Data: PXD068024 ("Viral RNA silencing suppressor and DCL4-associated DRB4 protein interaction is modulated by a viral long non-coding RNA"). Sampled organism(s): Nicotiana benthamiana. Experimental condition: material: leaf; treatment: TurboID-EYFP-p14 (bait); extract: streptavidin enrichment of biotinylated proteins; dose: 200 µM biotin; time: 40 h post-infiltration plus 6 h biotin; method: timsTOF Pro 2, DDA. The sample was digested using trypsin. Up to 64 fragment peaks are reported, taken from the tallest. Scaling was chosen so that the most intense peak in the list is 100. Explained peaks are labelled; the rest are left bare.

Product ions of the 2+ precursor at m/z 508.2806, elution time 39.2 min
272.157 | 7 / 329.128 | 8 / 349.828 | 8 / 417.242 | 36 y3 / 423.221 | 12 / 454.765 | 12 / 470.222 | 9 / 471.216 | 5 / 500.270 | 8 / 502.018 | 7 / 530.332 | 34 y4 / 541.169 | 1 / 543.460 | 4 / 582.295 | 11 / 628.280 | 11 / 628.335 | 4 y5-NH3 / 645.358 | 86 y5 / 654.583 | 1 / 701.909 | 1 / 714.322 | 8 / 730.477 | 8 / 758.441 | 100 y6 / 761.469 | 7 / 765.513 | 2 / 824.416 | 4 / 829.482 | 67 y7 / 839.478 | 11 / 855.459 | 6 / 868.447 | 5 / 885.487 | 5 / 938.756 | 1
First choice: WALDILER - very strong
Modifications: none
Molecular formula: C47H74N12O13
Calculated mass: 1014.5498 Da
Precursor mass error: -3.1 ppm
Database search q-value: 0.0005
Neutral mass: 1014.547 Da